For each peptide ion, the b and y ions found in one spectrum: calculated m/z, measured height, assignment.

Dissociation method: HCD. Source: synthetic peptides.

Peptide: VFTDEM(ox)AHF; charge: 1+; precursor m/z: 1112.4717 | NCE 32
247.144=6 b2,303.145=100 y2,374.182=33 y3,521.218=11 y4,592.261=9 b5,650.260=9 y5,765.287=5 y6,810.334=6 b7,
866.335=7 y7,947.393=14 b8

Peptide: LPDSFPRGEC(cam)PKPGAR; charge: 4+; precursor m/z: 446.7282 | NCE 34
175.119=12 y1,200.619=8 y4(2+),211.144=2 b2,303.178=6 y3,313.193=4 y6(2+),393.208=5 y7(2+),400.230=100 y4,408.880=2 y11(3+),
457.903=3 y12(3+),486.240=2 y9(2+),486.914=29 y13(3+),525.256=43 y14(3+),528.325=4 y5,557.607=52 y15(3+),564.291=2 y10(2+),612.817=30 y11(2+),
625.378=14 y6,686.351=11 y12(2+),729.867=46 y13(2+),785.409=5 y7,787.381=65 y14(2+),971.473=2 y9

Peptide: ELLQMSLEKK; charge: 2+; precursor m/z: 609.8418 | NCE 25
147.113=21 y1,243.134=72 b2,275.208=46 y2,356.218=15 b3,404.250=10 y3,432.236=13 y7(2+),484.277=14 b4,488.778=100 y8(2+),
517.334=11 y4,545.320=31 y9(2+),604.366=50 y5,615.317=9 b5,702.349=4 b6,735.407=78 y6,815.433=5 b7,863.466=80 y7,
944.476=13 b8,976.550=68 y8,1072.571=4 b9

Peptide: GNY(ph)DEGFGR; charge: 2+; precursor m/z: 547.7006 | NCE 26
172.072=36 b2,175.119=9 y1,232.140=57 y2,379.209=23 y3,415.101=33 b3,436.230=100 y4,519.190=30 y8(2+),530.128=8 b4,
565.273=47 y5,659.171=9 b5,680.300=61 y6,716.192=3 b6,863.261=4 b7,923.329=74 y7

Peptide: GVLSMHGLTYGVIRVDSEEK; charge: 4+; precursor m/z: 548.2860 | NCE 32
147.113=26 y1,157.097=23 b2,270.181=3 b3,276.155=22 y2,304.132=2 y5(2+),488.254=1 b5,492.230=12 y4,566.304=14 y10(2+),
568.297=63 y15(3+),611.977=18 y16(3+),640.988=46 y17(3+),647.836=15 y11(2+),664.855=1 b13(2+),678.682=100 y18(3+),698.359=18 y12(2+),706.325=3 y6,
754.901=9 y13(2+),783.412=64 y14(2+),851.942=26 y15(2+),862.427=2 y7,917.462=5 y16(2+),960.978=1 y17(2+),975.511=2 y8,1059.529=1 b10,
1131.600=3 y10,1294.664=1 y11

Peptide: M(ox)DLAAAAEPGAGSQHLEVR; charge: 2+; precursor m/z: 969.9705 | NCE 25
175.119=3 y1,263.070=3 b2,274.187=3 y2,376.154=8 b3,403.230=3 y3,447.191=8 b4,518.228=8 b5,575.802=3 y11(2+),
589.265=13 b6,653.373=3 y5,660.302=15 b7,711.360=3 y14(2+),746.879=8 y15(2+),782.397=7 y16(2+),789.345=27 b8,838.939=10 y17(2+),
925.485=5 y8,996.522=3 y9,1150.596=100 y11,1279.639=20 y12,1350.676=17 y13,1421.713=13 y14,1492.750=7 y15,1563.787=3 y16

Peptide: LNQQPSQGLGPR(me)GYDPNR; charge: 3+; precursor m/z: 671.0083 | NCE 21
228.134=4 b2,356.193=7 b3,386.215=8 y3,484.251=16 b4,523.262=3 y9(2+),608.315=4 y11(2+),715.860=2 y13(2+),764.387=100 y14(2+),
813.405=6 b15(2+),828.416=20 y15(2+),892.445=12 y16(2+)

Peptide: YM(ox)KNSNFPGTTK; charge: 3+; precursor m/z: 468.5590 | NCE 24
147.113=3 y1,248.160=2 y2,252.145=25 y5(2+),311.106=4 b2,320.642=1 b5(2+),325.679=6 y6(2+),349.208=2 y3,377.663=4 b6(2+),
406.230=10 y4,451.197=10 b7(2+),503.282=100 y5,547.285=15 y10(2+),553.244=1 b4,620.803=21 y11(2+),640.276=3 b5,650.351=13 y6,
754.319=8 b6,764.394=2 y7,851.426=1 y8,901.387=4 b7,965.469=2 y9